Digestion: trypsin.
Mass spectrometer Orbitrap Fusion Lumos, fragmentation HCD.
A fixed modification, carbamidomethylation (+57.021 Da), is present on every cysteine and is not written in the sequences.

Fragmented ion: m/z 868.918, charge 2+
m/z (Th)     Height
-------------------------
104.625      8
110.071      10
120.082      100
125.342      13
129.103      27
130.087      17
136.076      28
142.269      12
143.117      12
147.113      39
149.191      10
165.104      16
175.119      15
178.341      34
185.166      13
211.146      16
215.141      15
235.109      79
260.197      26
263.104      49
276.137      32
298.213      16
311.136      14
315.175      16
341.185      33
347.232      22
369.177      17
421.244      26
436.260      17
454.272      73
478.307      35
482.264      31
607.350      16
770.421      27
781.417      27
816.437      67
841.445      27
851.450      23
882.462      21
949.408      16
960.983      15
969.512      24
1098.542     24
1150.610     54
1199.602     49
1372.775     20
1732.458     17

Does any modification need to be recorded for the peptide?
Nope.

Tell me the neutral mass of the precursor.
The value is 1735.821 Da, the product of (m/z − 1.00728) and 2.

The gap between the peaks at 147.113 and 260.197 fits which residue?
The gap amounts to 113.084; the matching residue is leucine or isoleucine (L/I) at residue mass 113.084.

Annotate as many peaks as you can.
imm(F): 120.08
a2+: 235.11
y10+: 1199.60
b2+: 263.10
y1+: 147.11
y4+: 478.31
int(FQ): 276.14
imm(Y): 136.08
y1-H2O+: 129.10
y6+: 770.42
y7+: 841.45
y2+: 260.20
y8+: 969.51
y9+: 1098.54
y1-NH3+: 130.09
b8-H2O+: 949.41
y5+: 607.35

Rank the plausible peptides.
DFFQTEQAYEFAIK (0.99)

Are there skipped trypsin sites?
Missed cleavages: none.

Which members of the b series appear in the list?
b2.